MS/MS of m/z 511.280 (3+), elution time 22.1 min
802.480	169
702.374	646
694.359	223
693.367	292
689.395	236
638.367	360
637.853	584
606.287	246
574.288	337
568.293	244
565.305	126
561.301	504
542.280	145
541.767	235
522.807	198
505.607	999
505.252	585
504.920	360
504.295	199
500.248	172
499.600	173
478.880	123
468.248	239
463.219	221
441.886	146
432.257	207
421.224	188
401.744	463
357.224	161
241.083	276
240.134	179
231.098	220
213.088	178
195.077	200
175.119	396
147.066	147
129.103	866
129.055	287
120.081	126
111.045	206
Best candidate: KETELELKEKER [high, 90%]
Matched intensity: 46% | Bond coverage: 8 of 11 | Taxon: Homo sapiens | Residues the ladder does not order: T3-E4, L5-E6, K10-E11
Peak assignments: 175.119: y1; 213.088: int. ET-H2O; 231.098: int. ET; 240.134: b2-H2O; 401.744: y6^2+; 432.257: y3; 505.607: prec-NH3^3+; 522.807: y8^2+; 542.280: b9-NH3^2+; 561.301: y4; 637.853: y10^2+; 689.395: y5; 693.367: y11-H2O^2+; 702.374: y11^2+; 802.480: y6

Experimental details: Sample species: Homo sapiens. Fragmentation | HCD.